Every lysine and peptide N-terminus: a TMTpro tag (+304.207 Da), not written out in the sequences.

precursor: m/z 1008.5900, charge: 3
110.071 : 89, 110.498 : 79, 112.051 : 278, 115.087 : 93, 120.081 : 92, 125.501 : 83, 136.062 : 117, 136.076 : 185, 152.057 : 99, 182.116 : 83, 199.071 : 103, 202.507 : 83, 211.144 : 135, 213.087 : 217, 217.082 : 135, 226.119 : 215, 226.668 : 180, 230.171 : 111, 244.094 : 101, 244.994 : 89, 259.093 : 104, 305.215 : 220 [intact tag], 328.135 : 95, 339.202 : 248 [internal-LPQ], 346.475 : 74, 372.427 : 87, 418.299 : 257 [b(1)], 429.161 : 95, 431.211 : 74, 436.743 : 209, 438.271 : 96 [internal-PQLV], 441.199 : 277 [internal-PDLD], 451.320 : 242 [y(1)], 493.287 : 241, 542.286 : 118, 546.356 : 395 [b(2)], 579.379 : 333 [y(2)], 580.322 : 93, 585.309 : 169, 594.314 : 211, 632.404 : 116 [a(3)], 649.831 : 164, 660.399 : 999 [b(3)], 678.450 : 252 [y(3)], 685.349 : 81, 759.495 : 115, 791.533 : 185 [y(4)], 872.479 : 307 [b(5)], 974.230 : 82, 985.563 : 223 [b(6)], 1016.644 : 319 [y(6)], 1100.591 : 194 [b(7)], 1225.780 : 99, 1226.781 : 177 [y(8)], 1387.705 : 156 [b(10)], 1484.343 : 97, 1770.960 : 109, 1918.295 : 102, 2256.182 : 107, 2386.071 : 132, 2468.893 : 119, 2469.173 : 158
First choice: LQNPDLDSEALLALPLPQLVQK, 0.99
Modified residues: only the fixed ones
Calculated monoisotopic mass: 3022.7564 Da
Share of listed intensity explained: 48%
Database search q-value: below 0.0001
Protein match: Fatty-acid amide hydrolase 1 (FAAH, O00519)
Organism: Homo sapiens
Neutral mass: 3022.748 Da
Residues whose order the peaks leave open: P4-D5, S8-A10, L11-L14, P15-L16, P17-Q18

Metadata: The sample was obtained from Homo sapiens. Proteins were cut into peptides with trypsin. Setup: Orbitrap Exploris 480, HCD.